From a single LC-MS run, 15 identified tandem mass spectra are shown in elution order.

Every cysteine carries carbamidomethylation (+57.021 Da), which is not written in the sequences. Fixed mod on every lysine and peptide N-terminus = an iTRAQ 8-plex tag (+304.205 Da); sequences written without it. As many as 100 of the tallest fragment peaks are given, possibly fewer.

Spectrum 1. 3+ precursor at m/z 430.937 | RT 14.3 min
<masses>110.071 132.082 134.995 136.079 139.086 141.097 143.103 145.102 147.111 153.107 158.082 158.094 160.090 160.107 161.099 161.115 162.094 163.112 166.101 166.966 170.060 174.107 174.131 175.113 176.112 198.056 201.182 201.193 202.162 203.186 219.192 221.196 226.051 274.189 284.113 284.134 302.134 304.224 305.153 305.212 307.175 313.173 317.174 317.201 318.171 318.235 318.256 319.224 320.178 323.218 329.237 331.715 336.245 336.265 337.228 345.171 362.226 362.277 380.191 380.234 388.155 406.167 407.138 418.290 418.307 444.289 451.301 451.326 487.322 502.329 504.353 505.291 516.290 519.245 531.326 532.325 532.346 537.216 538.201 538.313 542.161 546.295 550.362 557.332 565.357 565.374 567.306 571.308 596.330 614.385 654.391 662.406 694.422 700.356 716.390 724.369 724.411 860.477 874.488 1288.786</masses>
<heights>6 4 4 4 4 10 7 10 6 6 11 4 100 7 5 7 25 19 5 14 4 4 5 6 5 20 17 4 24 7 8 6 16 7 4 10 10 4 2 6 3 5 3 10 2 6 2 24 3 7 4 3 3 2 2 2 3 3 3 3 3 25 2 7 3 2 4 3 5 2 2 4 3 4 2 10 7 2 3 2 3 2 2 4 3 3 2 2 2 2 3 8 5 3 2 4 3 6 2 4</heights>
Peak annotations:
662.406,y4+
532.346,b2+
418.290,b1+
305.212,intact tag
565.357,y3+
380.234,y5++
451.326,y1+
331.715,y4++
504.353,a2+
Putative peptide: LNPPGGK
Est. probability: 90%

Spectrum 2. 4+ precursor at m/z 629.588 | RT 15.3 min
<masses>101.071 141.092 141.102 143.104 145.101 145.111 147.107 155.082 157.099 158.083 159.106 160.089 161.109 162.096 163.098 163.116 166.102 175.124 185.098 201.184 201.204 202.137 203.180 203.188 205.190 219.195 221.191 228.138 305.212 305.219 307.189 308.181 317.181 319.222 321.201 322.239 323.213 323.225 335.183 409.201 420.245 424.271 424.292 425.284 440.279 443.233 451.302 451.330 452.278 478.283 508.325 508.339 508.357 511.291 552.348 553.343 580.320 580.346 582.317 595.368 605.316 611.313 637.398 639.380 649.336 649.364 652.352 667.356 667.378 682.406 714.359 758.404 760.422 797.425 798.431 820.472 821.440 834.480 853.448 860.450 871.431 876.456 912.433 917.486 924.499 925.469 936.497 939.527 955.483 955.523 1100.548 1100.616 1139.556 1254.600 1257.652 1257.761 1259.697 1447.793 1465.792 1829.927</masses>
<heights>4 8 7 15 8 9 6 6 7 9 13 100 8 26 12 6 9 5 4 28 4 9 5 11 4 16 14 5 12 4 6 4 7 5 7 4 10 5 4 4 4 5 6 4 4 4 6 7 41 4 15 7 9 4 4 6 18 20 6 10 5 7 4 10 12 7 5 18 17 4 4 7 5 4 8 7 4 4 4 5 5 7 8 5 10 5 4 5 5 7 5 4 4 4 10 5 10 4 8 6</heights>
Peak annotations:
452.278,b1+
580.346,b2+
667.378,b3+
305.212,intact tag
639.380,a3+
595.368,y3+
1465.792,y11+
876.456,y14++
508.339,y2+
649.364,b3-H2O+
424.292,a1+
917.486,b14++
682.406,y4+
821.440,b5+
552.348,a2+
101.071,imm(Q)
1447.793,y11-H2O+
797.425,y5+
Putative peptide: FQSPGTQSSRPIQDSSGK
Est. probability: 99%

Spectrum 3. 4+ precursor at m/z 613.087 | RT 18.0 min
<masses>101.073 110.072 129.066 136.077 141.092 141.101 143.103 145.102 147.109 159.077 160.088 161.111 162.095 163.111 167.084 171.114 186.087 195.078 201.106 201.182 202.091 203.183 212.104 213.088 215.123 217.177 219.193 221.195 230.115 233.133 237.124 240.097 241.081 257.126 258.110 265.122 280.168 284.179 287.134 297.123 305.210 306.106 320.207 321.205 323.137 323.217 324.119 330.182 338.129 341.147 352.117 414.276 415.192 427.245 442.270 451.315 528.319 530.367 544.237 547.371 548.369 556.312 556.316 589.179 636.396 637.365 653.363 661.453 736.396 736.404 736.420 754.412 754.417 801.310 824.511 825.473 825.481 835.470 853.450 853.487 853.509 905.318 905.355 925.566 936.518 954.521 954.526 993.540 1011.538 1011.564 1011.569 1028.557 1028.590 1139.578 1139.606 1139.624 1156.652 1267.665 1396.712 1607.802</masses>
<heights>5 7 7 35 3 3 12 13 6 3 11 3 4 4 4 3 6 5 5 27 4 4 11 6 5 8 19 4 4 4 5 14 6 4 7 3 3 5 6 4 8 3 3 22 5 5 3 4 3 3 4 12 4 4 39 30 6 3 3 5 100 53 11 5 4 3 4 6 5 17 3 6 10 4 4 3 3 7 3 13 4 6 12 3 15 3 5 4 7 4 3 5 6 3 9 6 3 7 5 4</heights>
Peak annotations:
548.369,y2+
442.270,b1+
136.077,imm(Y)
451.315,y1+
736.404,b4-H2O+
936.518,b6-H2O+
240.097,QE-H2O internal
853.487,b5+
414.276,a1+
212.104,NP internal
556.316,b2+
754.417,b4+
1139.606,b8+
305.210,intact tag
258.110,QE internal
1267.665,b9+
110.072,imm(H)
835.470,b5-H2O+
287.134,TGQ internal
661.453,y3+
186.087,GQ internal
528.319,a2+
954.526,b6+
1396.712,b10+
824.511,y4+
993.540,b7-H2O+
427.245,b5++
1607.802,b12-H2O+
1011.564,b7+
230.115,QT internal
653.363,b3+
257.126,QQ internal
415.192,TGQQ internal
825.481,a5+
159.077,TG internal
925.566,y5+
Putative peptide: HNPTVTGQQEQTYLPK
Est. probability: 99%

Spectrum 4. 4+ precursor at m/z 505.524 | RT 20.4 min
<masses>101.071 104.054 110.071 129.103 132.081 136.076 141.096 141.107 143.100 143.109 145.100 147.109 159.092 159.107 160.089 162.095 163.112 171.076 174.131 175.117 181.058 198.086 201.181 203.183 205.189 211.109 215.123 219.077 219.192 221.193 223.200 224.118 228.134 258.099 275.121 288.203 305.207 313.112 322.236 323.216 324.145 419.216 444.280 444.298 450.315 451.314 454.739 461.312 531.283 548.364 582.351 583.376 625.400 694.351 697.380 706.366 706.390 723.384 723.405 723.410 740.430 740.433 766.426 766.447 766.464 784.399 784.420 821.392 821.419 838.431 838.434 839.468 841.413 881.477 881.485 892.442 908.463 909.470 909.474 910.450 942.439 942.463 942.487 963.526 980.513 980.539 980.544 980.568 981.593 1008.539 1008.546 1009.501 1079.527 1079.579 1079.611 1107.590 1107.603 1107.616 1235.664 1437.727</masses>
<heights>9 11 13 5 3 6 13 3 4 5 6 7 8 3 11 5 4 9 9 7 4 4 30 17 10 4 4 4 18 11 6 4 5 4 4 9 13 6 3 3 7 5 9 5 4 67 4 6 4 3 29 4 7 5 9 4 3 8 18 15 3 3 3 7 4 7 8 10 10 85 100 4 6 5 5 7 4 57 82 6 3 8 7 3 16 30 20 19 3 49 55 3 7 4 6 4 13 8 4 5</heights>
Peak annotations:
838.434,b4+
909.474,b5+
451.314,y1+
1008.539,b6+
582.351,y2+
980.544,a6+
723.410,b3+
104.054,imm(M)
821.419,b4-NH3+
697.380,y3+
101.071,imm(Q)
784.420,y4+
1107.616,b7+
892.442,b5-NH3+
1079.611,a7+
461.312,b1+
1437.727,b10+
881.477,a5+
1235.664,b8+
706.366,y10++
706.390,b3-NH3+
Putative peptide: RFDDAVVQSDMK
Est. probability: 99%

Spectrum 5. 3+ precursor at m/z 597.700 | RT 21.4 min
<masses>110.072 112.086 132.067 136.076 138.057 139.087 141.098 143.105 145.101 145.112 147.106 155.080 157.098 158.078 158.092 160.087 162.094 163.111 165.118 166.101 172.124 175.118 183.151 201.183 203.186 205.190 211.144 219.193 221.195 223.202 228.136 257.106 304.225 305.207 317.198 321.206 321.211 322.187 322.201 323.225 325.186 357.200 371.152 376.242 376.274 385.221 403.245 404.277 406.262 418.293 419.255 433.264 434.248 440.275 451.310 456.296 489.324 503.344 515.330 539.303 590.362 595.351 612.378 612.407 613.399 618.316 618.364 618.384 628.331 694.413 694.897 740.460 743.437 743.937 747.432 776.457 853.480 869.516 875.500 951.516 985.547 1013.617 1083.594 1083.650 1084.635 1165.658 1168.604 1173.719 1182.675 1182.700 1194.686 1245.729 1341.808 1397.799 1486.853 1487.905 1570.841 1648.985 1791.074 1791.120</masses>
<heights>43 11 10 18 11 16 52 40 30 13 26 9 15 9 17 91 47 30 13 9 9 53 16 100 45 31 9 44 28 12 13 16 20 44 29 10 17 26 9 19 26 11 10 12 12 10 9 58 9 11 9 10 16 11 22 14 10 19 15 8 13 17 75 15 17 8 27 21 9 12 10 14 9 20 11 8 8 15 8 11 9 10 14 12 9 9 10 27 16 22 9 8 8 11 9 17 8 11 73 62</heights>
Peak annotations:
612.378,y5+
404.277,b1+
175.118,y1+
1173.719,y7+
618.384,b3+
743.937,b8-NH3++
503.344,b2+
158.092,y1-NH3+
595.351,y5-NH3+
515.330,y4+
590.362,b5++
694.413,y9++
112.086,imm(R-NH3)
747.432,b4+
385.221,y3-NH3+
743.437,b8-H2O++
1486.853,b8-NH3+
Putative peptide: VVDEKPLNIR
Est. probability: 99%

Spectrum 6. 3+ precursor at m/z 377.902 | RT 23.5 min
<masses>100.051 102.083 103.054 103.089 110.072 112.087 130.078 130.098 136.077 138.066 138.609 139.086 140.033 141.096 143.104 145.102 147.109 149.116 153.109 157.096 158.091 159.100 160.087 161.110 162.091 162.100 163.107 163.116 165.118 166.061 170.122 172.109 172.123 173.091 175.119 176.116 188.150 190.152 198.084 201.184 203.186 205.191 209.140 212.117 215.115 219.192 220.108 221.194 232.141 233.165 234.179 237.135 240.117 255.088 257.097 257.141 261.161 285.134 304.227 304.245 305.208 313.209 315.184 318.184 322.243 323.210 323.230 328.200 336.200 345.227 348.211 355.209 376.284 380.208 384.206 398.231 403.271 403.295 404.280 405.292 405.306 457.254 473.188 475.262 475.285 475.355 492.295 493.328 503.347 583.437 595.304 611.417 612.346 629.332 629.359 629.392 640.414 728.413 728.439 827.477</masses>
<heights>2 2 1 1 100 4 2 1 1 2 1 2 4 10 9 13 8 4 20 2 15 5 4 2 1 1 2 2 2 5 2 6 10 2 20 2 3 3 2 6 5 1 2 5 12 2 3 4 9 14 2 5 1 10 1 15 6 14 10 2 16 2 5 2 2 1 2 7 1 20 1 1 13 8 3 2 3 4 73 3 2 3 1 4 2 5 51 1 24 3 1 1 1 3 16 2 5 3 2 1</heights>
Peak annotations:
110.072,imm(H)
404.280,b1+
492.295,y4+
503.347,b2+
175.119,y1+
345.227,y3+
629.359,y5+
158.091,y1-NH3+
257.141,HF-CO internal
233.165,FL-CO internal
285.134,HF internal
376.284,a1+
215.115,y2-NH3+
232.141,y2+
328.200,y3-NH3+
261.161,FL internal
237.135,VH internal
315.184,y5++
475.355,a2+
640.414,b3+
112.087,imm(R-NH3)
475.262,y4-NH3+
384.206,VHF internal
728.413,y6+
209.140,VH-CO internal
318.184,FLG internal
Putative peptide: VVHFLGR
Est. probability: 99%

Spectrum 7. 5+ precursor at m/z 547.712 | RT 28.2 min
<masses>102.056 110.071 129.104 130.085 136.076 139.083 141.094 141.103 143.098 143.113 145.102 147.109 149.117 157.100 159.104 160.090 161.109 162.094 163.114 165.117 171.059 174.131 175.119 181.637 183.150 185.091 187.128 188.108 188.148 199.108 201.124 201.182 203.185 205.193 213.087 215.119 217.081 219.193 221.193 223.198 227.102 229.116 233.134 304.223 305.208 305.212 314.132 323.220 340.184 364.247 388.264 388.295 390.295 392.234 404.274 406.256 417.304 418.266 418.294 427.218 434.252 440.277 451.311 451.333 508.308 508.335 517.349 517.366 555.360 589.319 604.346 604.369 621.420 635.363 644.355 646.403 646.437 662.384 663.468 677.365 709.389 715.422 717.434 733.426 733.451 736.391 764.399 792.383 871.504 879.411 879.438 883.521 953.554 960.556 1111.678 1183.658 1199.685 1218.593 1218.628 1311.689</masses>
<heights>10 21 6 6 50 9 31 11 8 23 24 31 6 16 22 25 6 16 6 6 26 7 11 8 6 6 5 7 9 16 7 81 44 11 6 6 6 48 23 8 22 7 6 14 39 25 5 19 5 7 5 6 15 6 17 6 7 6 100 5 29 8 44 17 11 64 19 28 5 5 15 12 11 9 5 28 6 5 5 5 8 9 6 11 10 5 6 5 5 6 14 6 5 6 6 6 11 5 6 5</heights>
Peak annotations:
418.294,b1+
508.335,y2+
136.076,imm(Y)
451.311,y1+
646.403,b3+
517.366,b2+
305.212,intact tag
390.295,a1+
621.420,y3+
102.056,imm(E)
733.451,b4+
635.363,SKD internal
715.422,b4-H2O+
764.399,SKDE internal
427.218,SPEL internal
314.132,ESP internal
340.184,PEL internal
Putative peptide: IVESPELSKDEDYLGK
Est. probability: 90%

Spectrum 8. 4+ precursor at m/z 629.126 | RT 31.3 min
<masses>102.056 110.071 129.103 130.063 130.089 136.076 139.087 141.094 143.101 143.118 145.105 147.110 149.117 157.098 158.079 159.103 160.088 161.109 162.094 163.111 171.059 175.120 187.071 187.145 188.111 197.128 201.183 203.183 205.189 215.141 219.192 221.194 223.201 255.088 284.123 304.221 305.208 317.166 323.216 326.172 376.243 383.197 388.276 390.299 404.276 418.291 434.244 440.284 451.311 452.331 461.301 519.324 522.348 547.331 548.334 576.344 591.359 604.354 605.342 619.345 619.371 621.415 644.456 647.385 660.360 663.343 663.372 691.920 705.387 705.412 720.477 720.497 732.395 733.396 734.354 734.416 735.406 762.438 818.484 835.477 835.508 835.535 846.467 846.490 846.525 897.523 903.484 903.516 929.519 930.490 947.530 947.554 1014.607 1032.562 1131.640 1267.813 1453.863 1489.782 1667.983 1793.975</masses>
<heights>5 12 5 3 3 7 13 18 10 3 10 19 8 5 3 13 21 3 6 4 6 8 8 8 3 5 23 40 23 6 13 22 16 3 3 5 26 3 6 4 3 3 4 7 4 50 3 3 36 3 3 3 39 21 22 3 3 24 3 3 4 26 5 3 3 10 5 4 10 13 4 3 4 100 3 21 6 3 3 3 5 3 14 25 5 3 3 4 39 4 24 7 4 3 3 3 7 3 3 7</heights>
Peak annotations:
733.396,b4+
418.291,b1+
522.348,y2+
929.519,b6-H2O+
451.311,y1+
621.415,y3+
305.208,intact tag
604.354,b3+
947.530,b6+
547.331,b2+
846.467,b5+
390.299,a1+
1793.975,b11+
1453.863,y8+
835.508,y5+
720.477,y4+
691.920,y7++
818.484,y5-NH3+
1667.983,y10+
1267.813,y6+
1131.640,b8+
Putative peptide: LEGELTLADKDVVAK
Est. probability: 99%

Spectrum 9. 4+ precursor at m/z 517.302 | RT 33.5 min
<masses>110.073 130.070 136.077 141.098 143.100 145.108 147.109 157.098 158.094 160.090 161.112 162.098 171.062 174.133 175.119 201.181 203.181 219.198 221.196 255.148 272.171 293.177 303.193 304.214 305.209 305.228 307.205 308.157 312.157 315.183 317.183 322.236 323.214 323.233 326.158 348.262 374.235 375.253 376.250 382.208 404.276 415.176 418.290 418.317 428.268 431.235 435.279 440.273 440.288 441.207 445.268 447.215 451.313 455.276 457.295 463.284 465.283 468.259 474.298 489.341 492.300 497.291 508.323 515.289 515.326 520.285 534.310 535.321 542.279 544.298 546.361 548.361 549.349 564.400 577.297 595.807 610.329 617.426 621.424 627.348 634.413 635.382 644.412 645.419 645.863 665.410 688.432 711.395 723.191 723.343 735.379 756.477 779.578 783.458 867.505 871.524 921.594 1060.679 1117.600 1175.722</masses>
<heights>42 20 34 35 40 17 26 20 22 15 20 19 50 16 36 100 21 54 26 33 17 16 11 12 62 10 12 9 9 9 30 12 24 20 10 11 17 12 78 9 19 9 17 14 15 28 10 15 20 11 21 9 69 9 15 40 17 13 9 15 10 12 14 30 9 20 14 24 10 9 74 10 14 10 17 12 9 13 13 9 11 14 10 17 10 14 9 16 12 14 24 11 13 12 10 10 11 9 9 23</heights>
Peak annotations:
376.250,b1+
546.361,b3+
175.119,y1+
255.148,y2-NH3+
515.289,y5+
1175.722,y8+
158.094,y1-NH3+
272.171,y2+
645.419,b4+
711.395,y10++
428.268,y4+
489.341,b2+
617.426,a4+
497.291,y5-H2O+
348.262,a1+
645.863,y9++
1060.679,y7+
474.298,y6++
Putative peptide: ALGVMDDLKSGVPR
Est. probability: 99%

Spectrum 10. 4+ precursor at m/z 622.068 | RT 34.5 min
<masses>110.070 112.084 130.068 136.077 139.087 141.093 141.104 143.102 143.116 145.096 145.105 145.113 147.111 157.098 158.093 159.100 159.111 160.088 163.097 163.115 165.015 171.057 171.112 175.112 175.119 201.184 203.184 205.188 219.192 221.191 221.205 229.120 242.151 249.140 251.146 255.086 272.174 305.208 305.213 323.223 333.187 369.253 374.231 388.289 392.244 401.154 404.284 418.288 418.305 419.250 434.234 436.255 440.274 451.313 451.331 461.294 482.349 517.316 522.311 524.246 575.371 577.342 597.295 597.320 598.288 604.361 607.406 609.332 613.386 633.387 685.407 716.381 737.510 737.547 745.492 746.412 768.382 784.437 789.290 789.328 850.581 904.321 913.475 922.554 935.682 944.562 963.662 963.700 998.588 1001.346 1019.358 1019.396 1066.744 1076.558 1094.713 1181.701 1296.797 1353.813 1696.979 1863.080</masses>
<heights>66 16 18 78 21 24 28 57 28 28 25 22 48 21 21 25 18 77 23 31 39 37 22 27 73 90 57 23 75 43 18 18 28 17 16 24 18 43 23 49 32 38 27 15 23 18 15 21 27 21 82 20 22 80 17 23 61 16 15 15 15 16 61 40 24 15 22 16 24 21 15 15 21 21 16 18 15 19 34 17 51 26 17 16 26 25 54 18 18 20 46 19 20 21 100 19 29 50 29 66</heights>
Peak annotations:
434.234,y4+
136.077,imm(Y)
175.119,y1+
482.349,b3++
597.295,y5+
850.581,b2+
369.253,b1++
333.187,y3+
935.682,a3+
305.213,intact tag
737.510,b1+
158.093,y1-NH3+
963.700,b3+
Putative peptide: KLLM(ox)M(ox)AGIDDCYTSAR
Est. probability: 90%

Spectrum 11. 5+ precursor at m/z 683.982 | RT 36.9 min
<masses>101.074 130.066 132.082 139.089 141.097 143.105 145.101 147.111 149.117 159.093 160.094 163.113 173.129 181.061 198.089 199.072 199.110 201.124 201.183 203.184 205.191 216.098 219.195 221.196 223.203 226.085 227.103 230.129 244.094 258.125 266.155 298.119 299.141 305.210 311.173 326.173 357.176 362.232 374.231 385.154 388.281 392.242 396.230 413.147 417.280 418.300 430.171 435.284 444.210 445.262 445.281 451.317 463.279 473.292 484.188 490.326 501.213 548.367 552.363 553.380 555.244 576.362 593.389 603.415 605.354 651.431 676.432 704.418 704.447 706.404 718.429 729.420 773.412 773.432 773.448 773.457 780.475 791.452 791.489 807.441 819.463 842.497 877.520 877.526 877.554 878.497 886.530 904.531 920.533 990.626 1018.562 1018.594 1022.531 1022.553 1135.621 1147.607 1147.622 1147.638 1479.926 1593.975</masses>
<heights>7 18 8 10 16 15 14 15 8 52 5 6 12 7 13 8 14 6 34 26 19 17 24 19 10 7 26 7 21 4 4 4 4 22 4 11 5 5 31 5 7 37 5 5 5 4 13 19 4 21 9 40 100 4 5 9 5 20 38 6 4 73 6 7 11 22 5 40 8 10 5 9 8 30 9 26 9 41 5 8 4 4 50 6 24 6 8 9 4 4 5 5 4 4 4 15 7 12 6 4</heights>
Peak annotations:
463.279,b2+
576.362,b3+
159.093,imm(W)
791.452,b5+
451.317,y1+
704.418,b4+
552.363,y2+
392.242,b1+
305.210,intact tag
651.431,y3+
548.367,a3+
435.284,a2+
430.171,NEW internal
605.354,DGK internal
706.404,TDGK internal
780.475,y4+
773.448,b5-H2O+
904.531,b6+
886.530,b6-H2O+
1147.622,b8+
1479.926,y8+
877.526,y5+
160.094,imm(W) isotope
357.176,INE internal
444.210,SINE internal
Putative peptide: SALQSINEWASQTTDGKLPEVTK
Est. probability: 99%

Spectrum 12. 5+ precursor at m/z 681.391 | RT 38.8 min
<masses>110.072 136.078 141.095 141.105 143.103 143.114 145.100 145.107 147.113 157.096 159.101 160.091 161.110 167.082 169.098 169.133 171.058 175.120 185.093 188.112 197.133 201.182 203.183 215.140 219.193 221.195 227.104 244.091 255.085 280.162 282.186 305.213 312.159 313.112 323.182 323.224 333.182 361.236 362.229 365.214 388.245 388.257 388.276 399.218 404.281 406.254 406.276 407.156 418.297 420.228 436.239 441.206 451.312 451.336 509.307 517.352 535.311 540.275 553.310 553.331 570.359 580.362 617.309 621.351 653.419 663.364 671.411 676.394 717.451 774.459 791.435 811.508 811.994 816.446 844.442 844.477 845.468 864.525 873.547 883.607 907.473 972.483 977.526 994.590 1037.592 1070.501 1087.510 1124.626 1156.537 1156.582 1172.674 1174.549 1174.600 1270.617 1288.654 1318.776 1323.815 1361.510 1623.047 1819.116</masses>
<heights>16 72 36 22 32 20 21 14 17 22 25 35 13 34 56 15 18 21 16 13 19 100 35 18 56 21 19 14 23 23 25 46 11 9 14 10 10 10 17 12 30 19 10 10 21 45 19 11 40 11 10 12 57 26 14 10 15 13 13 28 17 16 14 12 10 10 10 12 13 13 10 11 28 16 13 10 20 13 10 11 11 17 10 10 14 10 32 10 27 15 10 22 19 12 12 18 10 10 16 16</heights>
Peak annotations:
136.078,imm(Y)
451.312,y1+
406.254,b1+
1087.510,b6+
811.994,y9++
553.331,b2+
1156.537,b7-H2O+
1174.549,b7+
972.483,b5+
816.446,a4+
1819.116,y11+
535.311,b2-H2O+
509.307,y8+++
844.442,b4+
1270.617,b8-NH3+
883.607,y2+
1323.815,y6-H2O+
1070.501,b6-NH3+
663.364,b3-H2O+
671.411,y6++
Putative peptide: TFQYQDSLPSLPVPALEESLKK
Est. probability: 90%

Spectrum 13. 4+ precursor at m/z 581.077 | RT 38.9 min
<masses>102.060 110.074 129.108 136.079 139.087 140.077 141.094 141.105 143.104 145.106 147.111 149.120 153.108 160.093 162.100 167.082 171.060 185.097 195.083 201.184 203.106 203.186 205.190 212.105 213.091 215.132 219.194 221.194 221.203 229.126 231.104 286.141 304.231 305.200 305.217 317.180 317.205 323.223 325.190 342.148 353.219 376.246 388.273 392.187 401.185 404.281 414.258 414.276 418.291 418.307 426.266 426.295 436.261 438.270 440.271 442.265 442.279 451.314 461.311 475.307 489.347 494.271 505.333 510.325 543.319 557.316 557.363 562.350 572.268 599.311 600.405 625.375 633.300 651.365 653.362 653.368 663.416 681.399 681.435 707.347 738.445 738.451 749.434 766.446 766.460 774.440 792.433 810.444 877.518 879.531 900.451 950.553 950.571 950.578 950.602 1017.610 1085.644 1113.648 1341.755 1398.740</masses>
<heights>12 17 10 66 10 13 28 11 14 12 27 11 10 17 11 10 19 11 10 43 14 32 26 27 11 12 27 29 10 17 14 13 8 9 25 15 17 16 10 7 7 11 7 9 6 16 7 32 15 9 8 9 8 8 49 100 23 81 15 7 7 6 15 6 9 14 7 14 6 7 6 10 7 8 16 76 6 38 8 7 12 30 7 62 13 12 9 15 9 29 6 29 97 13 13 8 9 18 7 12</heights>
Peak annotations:
442.265,b1+
950.571,b6+
451.314,y1+
653.368,b3+
136.079,imm(Y)
766.446,b4+
440.271,b5++
681.399,y3+
414.276,a1+
738.451,a4+
879.531,b5+
1113.648,b7+
110.074,imm(H)
810.444,y4+
557.316,b7++
562.350,y2-H2O+
286.141,IDG internal
1398.740,b10+
625.375,a3+
792.433,y4-H2O+
438.270,PNIL internal
749.434,b4-NH3+
1341.755,b9+
Putative peptide: HPNILAYIDGLETEK
Est. probability: 99%

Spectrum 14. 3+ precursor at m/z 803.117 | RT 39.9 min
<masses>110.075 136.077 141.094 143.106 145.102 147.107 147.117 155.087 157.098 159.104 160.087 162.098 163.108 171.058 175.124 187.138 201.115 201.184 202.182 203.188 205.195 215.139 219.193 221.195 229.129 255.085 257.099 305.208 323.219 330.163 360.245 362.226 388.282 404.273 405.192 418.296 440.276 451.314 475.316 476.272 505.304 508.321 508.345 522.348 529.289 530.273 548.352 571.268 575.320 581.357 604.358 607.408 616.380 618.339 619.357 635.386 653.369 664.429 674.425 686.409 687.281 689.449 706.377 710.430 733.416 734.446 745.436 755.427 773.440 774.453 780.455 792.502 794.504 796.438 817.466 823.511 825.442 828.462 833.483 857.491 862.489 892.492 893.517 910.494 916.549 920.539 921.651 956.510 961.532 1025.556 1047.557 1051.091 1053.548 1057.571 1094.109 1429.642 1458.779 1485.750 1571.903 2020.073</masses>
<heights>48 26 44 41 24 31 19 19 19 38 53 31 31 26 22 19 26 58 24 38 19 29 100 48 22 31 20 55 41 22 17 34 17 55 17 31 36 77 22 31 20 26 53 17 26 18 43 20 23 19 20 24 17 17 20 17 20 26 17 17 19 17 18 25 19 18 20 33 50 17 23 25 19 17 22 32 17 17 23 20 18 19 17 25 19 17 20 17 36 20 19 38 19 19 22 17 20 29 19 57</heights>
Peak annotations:
451.314,y1+
305.208,intact tag
773.440,b5+
362.226,b1+
755.427,b5-H2O+
823.511,y5+
476.272,b2+
1485.750,b11+
529.289,b7++
910.494,b6+
710.430,y4+
892.492,b6-H2O+
1057.571,b7+
686.409,b4+
Putative peptide: GNPLSHFLEGEVLSATK
Est. probability: 90%

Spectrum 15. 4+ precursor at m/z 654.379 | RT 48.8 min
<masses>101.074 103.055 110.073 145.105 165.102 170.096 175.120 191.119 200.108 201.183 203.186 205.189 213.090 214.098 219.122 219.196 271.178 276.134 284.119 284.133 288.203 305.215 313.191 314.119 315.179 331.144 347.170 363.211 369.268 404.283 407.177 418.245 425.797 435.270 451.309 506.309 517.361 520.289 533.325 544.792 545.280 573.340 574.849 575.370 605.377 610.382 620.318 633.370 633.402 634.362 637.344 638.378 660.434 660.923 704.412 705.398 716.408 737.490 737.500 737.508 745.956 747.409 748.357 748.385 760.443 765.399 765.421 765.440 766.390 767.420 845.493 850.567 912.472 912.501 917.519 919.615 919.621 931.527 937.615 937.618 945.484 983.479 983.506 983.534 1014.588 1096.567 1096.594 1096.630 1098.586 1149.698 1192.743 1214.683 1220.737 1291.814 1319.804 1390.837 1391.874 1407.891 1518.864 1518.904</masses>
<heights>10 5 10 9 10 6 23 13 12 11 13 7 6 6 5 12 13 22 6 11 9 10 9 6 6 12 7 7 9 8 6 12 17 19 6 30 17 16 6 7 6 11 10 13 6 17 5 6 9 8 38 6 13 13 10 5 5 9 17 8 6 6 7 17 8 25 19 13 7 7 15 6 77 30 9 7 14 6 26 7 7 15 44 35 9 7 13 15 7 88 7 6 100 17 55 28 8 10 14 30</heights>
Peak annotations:
1220.737,b6+
1149.698,b5+
912.472,y7+
1319.804,b7+
983.506,y8+
637.344,y5+
1518.904,b9+
506.309,y4+
1390.837,b8+
765.399,y6+
175.120,y1+
276.134,FQ internal
435.270,y3+
748.385,y6-NH3+
425.797,b2++
1291.814,a7+
919.621,b3-H2O+
1096.594,y9+
271.178,y2-NH3+
418.245,y3-NH3+
288.203,y2+
737.508,b1+
347.170,AFQ internal
1192.743,a6+
937.618,b3+
620.318,y5-NH3+
Putative peptide: KLSPDAVAQLAFQMAFLR
Est. probability: 99%

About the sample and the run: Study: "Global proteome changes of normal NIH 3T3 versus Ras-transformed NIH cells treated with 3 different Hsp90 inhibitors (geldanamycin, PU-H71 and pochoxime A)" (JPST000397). Origin (species): Mus musculus. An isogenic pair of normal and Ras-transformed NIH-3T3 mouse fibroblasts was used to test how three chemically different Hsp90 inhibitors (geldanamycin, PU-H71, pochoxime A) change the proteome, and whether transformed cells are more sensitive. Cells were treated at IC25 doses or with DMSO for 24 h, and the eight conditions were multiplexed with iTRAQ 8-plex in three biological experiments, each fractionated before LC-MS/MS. enzyme=trypsin. Measured on TripleTOF 5600.